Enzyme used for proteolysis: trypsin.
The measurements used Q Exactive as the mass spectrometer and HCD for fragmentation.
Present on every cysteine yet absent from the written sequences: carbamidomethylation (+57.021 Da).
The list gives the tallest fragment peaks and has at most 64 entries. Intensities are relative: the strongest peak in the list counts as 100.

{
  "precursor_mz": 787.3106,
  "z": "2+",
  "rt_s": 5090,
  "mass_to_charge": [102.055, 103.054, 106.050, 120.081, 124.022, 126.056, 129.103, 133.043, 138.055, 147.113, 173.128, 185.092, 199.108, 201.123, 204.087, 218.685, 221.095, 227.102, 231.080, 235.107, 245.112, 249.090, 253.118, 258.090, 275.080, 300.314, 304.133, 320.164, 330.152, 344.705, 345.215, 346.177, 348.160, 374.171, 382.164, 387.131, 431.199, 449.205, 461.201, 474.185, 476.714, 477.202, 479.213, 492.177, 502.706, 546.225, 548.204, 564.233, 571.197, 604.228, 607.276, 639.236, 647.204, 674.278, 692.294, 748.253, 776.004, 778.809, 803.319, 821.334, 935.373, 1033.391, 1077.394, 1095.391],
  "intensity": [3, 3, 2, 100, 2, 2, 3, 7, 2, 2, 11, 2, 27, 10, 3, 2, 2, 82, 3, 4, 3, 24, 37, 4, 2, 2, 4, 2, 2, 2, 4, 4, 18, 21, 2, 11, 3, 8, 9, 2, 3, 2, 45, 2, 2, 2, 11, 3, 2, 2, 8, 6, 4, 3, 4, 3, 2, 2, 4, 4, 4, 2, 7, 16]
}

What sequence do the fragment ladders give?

Precursor: m/z 787.3106; charge: 2+; neutral mass: 1572.607 Da.

Take water plus a proton (19.018) as the start and read the y series from the C-terminus:
y1 106.050: +87.032 = S
y2 253.118: +147.068 = F
y3 382.164: +129.046 = E
y4 479.213: +97.049 = P
y5 639.236: +160.023 = C(+57.02)
The whole peptide (MH+) lies 934.38 above the last y ion, matching a gap, left open

b ions: N-terminus first, starting mass one proton (1.007):
b2 249.090: +248.083 = a gap that could be M(+15.99) + T
b3 348.160: +99.070 = V
b4 449.205: +101.045 = T
b5 564.233: +115.028 = D
b6 692.294: +128.061 = Q
b7 821.334: +129.040 = E
b8 935.373: +114.039 = N
b9 1095.391: +160.018 = C(+57.02)

These steps get as far as (248.083 Da)VTDQENCPEFS, leaving the gaps open.

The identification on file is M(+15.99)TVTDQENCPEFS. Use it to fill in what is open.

M(+15.99)T weighs 248.083, for the gap of 248.083.
The peptide's calculated mass is 1572.607 Da.

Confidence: 99%
Matched peaks:
mz,ion
120.081,imm F
227.102,internal-PE
479.213,y4
253.118,y2
199.108,internal-PE-CO
249.090,b2
374.171,internal-PEF
348.160,b3
1095.391,b9
387.131,internal-CPE
173.128,internal-TV-CO
201.123,internal-TV
461.201,y4-H2O
449.205,b4
133.043,imm C(cam)
1077.394,b9-H2O
639.236,y5
235.107,y2-H2O
692.294,b6
258.090,internal-CP
803.319,b7-H2O
821.334,b7
935.373,b8
674.278,b6-H2O
564.233,b5
102.055,imm E
231.080,b2-H2O
431.199,b4-H2O
221.095,a2
546.225,b5-H2O
330.152,b3-H2O
106.050,y1
474.185,internal-TDQE
778.809,precursor-NH3 2+
382.164,y3
275.080,internal-NC
320.164,a3
185.092,b2-CH4SO